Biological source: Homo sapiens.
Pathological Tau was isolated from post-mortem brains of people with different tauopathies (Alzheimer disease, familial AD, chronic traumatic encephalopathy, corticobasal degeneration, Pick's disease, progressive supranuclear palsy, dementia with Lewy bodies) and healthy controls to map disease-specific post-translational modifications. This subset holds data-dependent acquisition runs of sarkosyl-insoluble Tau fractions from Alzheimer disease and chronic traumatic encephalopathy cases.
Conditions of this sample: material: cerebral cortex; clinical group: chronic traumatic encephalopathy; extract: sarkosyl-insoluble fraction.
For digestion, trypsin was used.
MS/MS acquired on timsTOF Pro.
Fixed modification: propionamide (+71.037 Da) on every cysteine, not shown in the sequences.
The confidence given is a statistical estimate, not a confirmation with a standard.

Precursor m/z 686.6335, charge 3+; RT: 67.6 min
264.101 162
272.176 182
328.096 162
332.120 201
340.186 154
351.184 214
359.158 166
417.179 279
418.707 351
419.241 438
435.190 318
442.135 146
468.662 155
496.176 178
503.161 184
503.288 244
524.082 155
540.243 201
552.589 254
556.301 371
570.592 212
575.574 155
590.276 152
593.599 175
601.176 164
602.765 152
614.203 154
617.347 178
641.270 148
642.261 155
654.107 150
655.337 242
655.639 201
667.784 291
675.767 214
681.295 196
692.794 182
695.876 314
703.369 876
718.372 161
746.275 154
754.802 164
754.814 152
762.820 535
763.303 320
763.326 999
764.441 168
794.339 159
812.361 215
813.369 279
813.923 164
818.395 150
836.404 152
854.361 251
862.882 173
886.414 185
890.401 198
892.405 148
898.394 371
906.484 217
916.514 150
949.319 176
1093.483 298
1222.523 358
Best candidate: DFATVCQECTDFHFPR 99%
Elemental formula: C90H128N24O28S2 | Mass error: +0.7 ppm | Intensity explained: 33% | Cleavages seen: 11 of 15 | Taxon: Homo sapiens | Stretches of unproven order: D1-F2, C6-Q7, C9-T10, P15-R16
Assigned peaks: 703.369 is y5, 762.820 is y11²⁺, 419.241 is y3, 556.301 is y4, 898.394 is y14²⁺, 1222.523 is y9, 435.190 is b4, 1093.483 is y8, 417.179 is b4-H2O, 854.361 is y13-NH3²⁺, 812.361 is y12²⁺, 272.176 is y2, 862.882 is y13²⁺, 602.765 is y9-H2O²⁺, 818.395 is y6